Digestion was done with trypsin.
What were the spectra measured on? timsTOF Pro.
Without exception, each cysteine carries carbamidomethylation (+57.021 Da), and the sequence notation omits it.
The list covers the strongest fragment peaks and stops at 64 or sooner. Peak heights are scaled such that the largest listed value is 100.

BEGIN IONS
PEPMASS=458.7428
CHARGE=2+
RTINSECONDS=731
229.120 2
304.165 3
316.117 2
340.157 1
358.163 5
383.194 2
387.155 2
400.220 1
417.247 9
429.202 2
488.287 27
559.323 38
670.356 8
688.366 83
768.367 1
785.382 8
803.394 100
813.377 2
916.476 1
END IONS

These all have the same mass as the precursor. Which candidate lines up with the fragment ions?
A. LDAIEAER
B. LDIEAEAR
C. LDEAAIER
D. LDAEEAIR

C, i.e. LDEAAIER. Matched fragment ions of the b and y series: 4 for A, 3 for B, 9 for C and 5 for D.

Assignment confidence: 99%
Fragment matches: 803.39 y7, 688.37 y6, 559.32 y5, 488.29 y4, 417.25 y3, 785.38 y7-H2O, 670.36 y6-H2O, 358.16 b3, 304.17 y2, 229.12 b2, 387.16 int. DEAA, 316.12 int. DEA, 429.20 b4, 400.22 y3-NH3, 916.48 p